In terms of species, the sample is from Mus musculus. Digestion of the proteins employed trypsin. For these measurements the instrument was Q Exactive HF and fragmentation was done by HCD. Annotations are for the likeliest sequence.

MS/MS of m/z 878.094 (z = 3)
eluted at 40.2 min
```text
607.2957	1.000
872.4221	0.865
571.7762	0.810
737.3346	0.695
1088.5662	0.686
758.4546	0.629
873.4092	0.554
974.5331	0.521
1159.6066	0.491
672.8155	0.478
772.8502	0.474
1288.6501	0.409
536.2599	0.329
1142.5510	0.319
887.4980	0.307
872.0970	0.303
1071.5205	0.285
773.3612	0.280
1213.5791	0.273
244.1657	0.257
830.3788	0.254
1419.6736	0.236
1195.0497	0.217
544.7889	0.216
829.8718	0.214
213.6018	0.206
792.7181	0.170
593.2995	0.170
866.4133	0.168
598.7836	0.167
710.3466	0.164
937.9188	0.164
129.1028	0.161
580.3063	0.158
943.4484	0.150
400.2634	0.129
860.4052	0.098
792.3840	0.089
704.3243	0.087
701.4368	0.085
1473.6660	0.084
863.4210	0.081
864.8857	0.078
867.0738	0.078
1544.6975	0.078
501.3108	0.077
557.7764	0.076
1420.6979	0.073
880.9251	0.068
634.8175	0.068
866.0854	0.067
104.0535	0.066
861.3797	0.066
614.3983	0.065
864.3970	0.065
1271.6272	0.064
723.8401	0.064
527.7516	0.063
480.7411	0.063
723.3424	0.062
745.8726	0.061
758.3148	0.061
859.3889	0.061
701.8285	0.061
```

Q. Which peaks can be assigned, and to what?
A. 104.0535 -> Imm-M, 129.1028 -> y1-H2O, 244.1657 -> y2, 400.2634 -> y3, 501.3108 -> y4, 527.7516 -> b9-NH3++, 536.2599 -> b9++, 544.7889 -> y10++, 571.7762 -> b10++, 580.3063 -> y11++, 598.7836 -> b11-NH3++, 607.2957 -> b11++, 614.3983 -> y5, 672.8155 -> b12++, 701.4368 -> y6, 701.8285 -> y13-NH3++, 710.3466 -> y13++, 737.3346 -> b13++, 745.8726 -> y14++, 758.4546 -> y7, 772.8502 -> b14++, 792.3840 -> y22+++, 792.7181 -> y22+++ M+1, 829.8718 -> b15++, 830.3788 -> b15++ M+1, 864.3970 -> b16-H2O++, 864.8857 -> b16-NH3++, 872.0970 -> precursor-H2O+++, 872.4221 -> b7, 880.9251 -> y17++, 887.4980 -> y8, 937.9188 -> b17++, 943.4484 -> b8, 974.5331 -> y9, 1071.5205 -> b9, 1088.5662 -> y10, 1142.5510 -> b10, 1159.6066 -> y11, 1195.0497 -> b22++, 1213.5791 -> b11, 1271.6272 -> y12-NH3, 1288.6501 -> y12, 1419.6736 -> y13, 1473.6660 -> b13, 1544.6975 -> b14

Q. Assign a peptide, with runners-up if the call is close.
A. KEEREAEAQAAMEANSEGSLTRPK
How sure: near certain
Lower-ranked matches: nothing close